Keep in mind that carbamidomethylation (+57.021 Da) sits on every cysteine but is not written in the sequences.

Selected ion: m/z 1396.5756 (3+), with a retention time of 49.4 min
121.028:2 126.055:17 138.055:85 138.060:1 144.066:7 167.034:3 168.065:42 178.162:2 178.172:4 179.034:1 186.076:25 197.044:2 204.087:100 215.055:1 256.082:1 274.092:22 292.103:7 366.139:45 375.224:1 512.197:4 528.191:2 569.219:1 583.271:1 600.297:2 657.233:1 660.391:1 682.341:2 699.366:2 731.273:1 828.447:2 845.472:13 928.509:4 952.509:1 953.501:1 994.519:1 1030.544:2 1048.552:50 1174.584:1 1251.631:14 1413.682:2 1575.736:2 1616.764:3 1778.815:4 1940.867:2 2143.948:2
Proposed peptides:
1) ANATIEVK plus an N-glycan near 3340 Da; its composition is open, taking the precursor as the M+2 isotope peak: 90%
What each peak is:
138.06  HexNAc fragment oxonium
144.07  HexNAc fragment oxonium
168.07  HexNAc-2H2O oxonium
186.08  HexNAc-H2O oxonium
204.09  HexNAc oxonium
274.09  NeuAc-H2O oxonium
292.10  NeuAc oxonium
366.14  HexHexNAc oxonium
375.22  y3
512.20  HexHexNAcFuc oxonium
528.19  Hex2HexNAc oxonium
583.27  b6-NH3
600.30  b6
657.23  HexHexNAcNeuAc oxonium
660.39  y6
682.34  b7-NH3
699.37  b7
845.47  Y0
1048.55  Y1
1251.63  Y2
1413.68  Y3
1575.74  Y4

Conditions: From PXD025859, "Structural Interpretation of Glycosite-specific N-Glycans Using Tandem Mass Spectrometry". The sample: organism: Mus musculus; material: brain; treatment: untreated; extract: C18 desalting, MAX then HILIC glycopeptide enrichment. The digestion used trypsin. Measured on Orbitrap Fusion Lumos (HCD).